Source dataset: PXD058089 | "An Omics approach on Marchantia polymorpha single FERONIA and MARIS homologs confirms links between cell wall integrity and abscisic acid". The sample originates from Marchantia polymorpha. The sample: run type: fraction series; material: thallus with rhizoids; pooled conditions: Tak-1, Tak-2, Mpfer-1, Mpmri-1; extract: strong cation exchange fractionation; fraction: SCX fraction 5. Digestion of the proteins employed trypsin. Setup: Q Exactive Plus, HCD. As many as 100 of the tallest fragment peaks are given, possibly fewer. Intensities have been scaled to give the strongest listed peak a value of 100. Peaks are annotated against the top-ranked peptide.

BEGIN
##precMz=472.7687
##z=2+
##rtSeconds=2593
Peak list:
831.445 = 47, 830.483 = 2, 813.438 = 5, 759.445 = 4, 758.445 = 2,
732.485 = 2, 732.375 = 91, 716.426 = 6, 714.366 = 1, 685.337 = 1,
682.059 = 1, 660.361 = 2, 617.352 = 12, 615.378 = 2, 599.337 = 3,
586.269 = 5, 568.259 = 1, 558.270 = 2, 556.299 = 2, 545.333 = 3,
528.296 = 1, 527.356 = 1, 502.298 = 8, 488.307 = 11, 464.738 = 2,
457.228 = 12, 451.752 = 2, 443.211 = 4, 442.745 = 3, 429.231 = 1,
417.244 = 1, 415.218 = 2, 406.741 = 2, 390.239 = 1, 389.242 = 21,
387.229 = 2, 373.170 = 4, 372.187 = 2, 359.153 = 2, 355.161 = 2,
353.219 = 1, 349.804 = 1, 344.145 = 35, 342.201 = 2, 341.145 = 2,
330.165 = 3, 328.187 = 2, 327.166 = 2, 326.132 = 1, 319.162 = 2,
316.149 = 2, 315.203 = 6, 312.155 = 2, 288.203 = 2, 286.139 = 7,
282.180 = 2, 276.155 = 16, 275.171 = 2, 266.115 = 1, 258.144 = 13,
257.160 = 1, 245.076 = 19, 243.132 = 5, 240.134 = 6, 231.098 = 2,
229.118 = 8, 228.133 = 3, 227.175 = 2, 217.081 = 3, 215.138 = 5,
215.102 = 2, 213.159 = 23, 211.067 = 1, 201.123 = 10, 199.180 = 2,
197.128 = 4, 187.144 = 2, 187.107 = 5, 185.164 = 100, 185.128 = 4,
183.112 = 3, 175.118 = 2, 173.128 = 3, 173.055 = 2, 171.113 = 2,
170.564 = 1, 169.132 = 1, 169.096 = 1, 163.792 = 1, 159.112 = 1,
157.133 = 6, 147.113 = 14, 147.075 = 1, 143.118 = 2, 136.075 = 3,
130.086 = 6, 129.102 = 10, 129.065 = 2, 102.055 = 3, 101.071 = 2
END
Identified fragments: y1 (147.11), y2 (276.16), y3 (389.24), y4 (488.31), y5 (617.35), y6 (732.38), y7 (831.45), b2 (213.16), b3 (328.19), b4 (457.23), b5 (556.30), y1-H2O (129.10), y1-NH3 (130.09), y2-H2O (258.14), y5-H2O (599.34), y6-H2O (714.37), y7-H2O (813.44), a2 (185.16), a4 (429.23), internal VD-CO (187.11), internal EV-CO (201.12), internal VD (215.10), internal LE-CO (215.14), internal DE-CO (217.08), internal EV (229.12), internal LE (243.13), internal DE (245.08), internal VDE-H2O (326.13), internal EVL (342.20), internal VDE (344.15), internal VDEV (443.21), imm E (102.06)
Proposed peptides: {"IVDEVLEK": "confident"}
Mods: none
Theoretical neutral mass: 943.5226 Da
Precursor error: +0.2 ppm
Source protein: Aminotransferase class I/classII large domain-containing protein (AXG93_496s1190, A0A176VR21)
Location: 823-830
Taxon: Marchantia polymorpha
Measured neutral mass: 943.523 Da
Residues the ladder does not order: none